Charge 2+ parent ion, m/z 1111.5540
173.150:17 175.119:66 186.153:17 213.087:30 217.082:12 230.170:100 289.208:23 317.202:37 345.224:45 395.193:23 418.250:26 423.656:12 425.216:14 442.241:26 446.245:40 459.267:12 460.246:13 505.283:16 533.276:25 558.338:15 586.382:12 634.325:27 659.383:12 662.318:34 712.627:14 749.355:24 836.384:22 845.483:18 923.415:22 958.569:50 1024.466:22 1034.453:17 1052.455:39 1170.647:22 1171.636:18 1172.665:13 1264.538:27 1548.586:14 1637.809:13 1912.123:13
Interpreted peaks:
mz,ion
175.119,y1 +R
345.224,y3 +GL
459.267,y4 +N
558.338,y5 +V
659.383,y6 +T
845.483,y8 +SV
958.569,y9 +L
1170.647,y11 +PD
317.202,b1 +[+229.1629]-S
446.245,b2 +E
533.276,b3 +S
662.318,b4 +E
749.355,b5 +S
836.384,b6 +S
923.415,b7 +S
1052.455,b8 +E
1264.538,b10 +PD
442.241,y4-NH3
1034.453,b8-H2O
289.208,a1
418.250,a2
505.283,a3
634.325,a4
1024.466,a8
213.087,PD internal
217.082,ES internal
230.170,whole tag
Call: [+229.1629]-SESESSSEPDLSVTVNGLR [99%]
PTMs: a TMT 6/10/11-plex tag on the N-terminus | Formula: C88[13C]4H153N24[15N]O38 | Calculated monoisotopic mass: 2221.0913 Da | Species: Pisum sativum | Stretches of unproven order: P9-D10, S12-V13, G17-L18

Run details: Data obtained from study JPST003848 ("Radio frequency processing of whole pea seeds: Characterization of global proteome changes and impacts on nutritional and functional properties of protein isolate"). The analysed material came from Lathyrus oleraceus subsp. oleraceus. Protein isolate from pea seeds, TMT labelling, fractionation into 8 fractions per plex, LC-MS/MS on Q Exactive. Conditions of this sample: material: seed protein isolate. Digest: trypsin. Fragmentation: HCD; instrument: Q Exactive.